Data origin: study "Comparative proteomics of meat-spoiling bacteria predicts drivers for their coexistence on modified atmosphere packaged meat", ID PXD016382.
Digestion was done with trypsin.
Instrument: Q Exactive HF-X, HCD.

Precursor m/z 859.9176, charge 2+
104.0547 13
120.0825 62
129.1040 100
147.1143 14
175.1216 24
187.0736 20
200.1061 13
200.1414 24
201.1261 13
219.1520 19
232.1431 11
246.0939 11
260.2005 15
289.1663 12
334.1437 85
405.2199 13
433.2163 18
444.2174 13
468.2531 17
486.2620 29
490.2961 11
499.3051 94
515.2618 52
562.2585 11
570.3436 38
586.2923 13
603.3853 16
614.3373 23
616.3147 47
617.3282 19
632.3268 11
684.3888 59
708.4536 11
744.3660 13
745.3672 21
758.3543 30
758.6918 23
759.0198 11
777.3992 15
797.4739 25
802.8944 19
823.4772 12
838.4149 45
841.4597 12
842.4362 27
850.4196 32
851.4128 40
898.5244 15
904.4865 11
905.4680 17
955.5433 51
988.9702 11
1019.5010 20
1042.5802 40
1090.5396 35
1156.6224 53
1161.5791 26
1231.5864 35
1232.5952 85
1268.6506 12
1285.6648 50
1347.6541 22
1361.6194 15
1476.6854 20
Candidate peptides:
* [Carbamyl]-AKEDAAADDADLTELK: moderate, 70%
* anything else: very weak, 30%
Ions assigned:
m/z 129.1040: y(1)-H2O
m/z 147.1143: y(1)
m/z 260.2005: y(2)
m/z 490.2961: y(4)
m/z 603.3853: y(5)
m/z 802.8944: y(15)++
m/z 851.4128: precursor-NH3++
m/z 1019.5010: y(9)
m/z 1090.5396: y(10)
m/z 1161.5791: y(11)
m/z 1347.6541: y(13)
m/z 1476.6854: y(14)